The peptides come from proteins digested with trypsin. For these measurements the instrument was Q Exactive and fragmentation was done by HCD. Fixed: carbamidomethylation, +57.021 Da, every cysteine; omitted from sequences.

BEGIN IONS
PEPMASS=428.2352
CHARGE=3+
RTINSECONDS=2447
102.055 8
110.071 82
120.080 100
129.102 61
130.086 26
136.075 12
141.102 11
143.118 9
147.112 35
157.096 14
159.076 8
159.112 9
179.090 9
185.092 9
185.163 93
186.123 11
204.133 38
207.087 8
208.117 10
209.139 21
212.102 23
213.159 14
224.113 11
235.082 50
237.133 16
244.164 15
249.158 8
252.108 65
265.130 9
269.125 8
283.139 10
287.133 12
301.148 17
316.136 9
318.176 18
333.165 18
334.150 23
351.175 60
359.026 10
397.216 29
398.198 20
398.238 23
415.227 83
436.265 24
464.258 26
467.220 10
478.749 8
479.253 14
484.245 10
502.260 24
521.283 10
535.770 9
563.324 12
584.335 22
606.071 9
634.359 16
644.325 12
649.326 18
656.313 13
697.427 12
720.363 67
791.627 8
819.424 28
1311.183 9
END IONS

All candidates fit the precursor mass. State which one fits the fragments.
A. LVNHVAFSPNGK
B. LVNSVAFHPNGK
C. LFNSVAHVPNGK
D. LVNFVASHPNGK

A - LVNHVAFSPNGK.

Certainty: 0.99
Peak identities: 120.080 [imm. F], 185.163 [a2], 415.227 [y4], 110.071 [imm. H], 720.363 [y7], 252.108 [internal-NH], 129.102 [y1-H2O], 351.175 [internal-VNH], 204.133 [y2], 147.112 [y1], 397.216 [y4-H2O], 819.424 [y8], 130.086 [y1-NH3], 464.258 [b4], 436.265 [a4], 502.260 [y5], 212.102 [internal-PN], 209.139 [internal-HV-CO], 398.198 [y4-NH3], 318.176 [y3], 649.326 [y6], 301.148 [y3-NH3], 237.133 [internal-HV], 634.359 [b6], 157.096 [internal-SP-CO], 213.159 [b2], 563.324 [b5], 186.123 [y2-H2O], 224.113 [internal-NH-CO], 484.245 [y5-H2O], 208.117 [y4++], 185.092 [internal-SP], 535.770 [y10++], 478.749 [y9++], 269.125 [internal-PNG]